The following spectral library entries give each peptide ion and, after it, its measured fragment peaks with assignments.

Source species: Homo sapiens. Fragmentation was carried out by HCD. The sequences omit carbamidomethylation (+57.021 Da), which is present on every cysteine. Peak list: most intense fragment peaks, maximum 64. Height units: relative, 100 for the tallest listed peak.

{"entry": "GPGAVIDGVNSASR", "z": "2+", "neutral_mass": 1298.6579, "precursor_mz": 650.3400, "ions": [[110.072, 2], [120.082, 2], [127.040, 2], [127.087, 10, "a2"], [129.103, 3], [136.077, 2], [145.050, 3], [147.113, 2], [155.083, 10, "b2"], [172.109, 4], [175.120, 10, "y1"], [185.129, 2], [185.166, 2], [212.105, 16, "b3"], [213.995, 2], [215.141, 3], [226.121, 8, "internal PGA"], [232.143, 2], [243.136, 2], [251.152, 2], [255.021, 3], [255.147, 34, "a4"], [283.142, 37, "b4"], [284.011, 2], [297.193, 2], [306.992, 2], [309.196, 2], [313.026, 2], [315.207, 2], [325.189, 6, "internal PGAV"], [333.192, 2, "y3"], [337.190, 7], [351.205, 3], [354.215, 35, "a5"], [364.203, 2, "b5-H2O"], [382.211, 32, "b5"], [396.227, 4], [404.953, 3], [405.002, 2], [420.221, 7, "y4"], [459.737, 3, "y9²⁺"], [467.303, 10, "a6"], [494.252, 2], [495.296, 10, "b6"], [501.244, 2], [530.317, 2], [534.266, 7, "y5"], [569.262, 3], [610.318, 2, "b7"], [622.333, 2], [632.821, 13], [641.329, 3, "precursor-H2O²⁺"], [641.831, 4, "precursor-NH3²⁺"], [671.367, 2], [690.357, 47, "y7"], [710.751, 2], [805.385, 62, "y8"], [817.397, 2], [883.456, 7], [918.471, 100, "y9"], [1017.540, 49, "y10"], [1088.578, 4, "y11"], [1145.609, 19, "y12"], [1202.914, 2]]}
Estimated probability: 99%

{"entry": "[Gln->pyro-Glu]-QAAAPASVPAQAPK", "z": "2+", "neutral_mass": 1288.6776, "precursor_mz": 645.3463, "ions": [[101.071, 2, "Imm-Q"], [102.055, 3], [115.087, 4, "internal AA-CO"], [125.096, 2], [129.055, 2], [129.102, 4, "y1-H2O"], [136.076, 4], [141.102, 20, "internal AP-CO"], [143.082, 1, "internal AA"], [147.113, 3, "y1"], [155.127, 4], [165.076, 2], [169.097, 28, "internal AP"], [200.103, 1, "internal AQ"], [201.124, 1], [226.118, 18, "a3"], [228.134, 4], [238.118, 19, "internal PAS-H2O"], [240.134, 5, "internal AAP"], [244.166, 17, "y2"], [252.180, 6], [254.113, 50, "b3"], [256.129, 20, "internal PAS"], [256.165, 4], [276.156, 3], [280.129, 3], [297.156, 38, "a4"], [309.192, 5], [315.202, 8, "y3"], [325.151, 41, "b4"], [327.203, 6], [337.187, 18], [355.198, 13, "internal PASV"], [361.053, 2], [366.213, 3], [368.193, 11, "internal PAQA"], [369.250, 1], [389.240, 2], [394.209, 17, "a5"], [413.204, 3], [422.203, 17, "b5"], [465.247, 3, "a6"], [474.269, 10, "y10-H2O²⁺"], [477.291, 4], [483.275, 100, "y10²⁺"], [493.241, 12, "b6"], [502.250, 2], [518.793, 5, "y11²⁺"], [536.283, 2], [554.295, 1], [562.264, 6, "b7-H2O"], [574.345, 3], [601.393, 2], [611.351, 86, "y6"], [627.370, 3], [629.315, 2], [661.333, 2, "b8-H2O"], [704.373, 3], [710.420, 13, "y7"], [722.381, 5], [797.452, 44, "y8"], [868.489, 15, "y9"], [948.530, 2], [965.542, 78, "y10"]]}
Estimated probability: 99%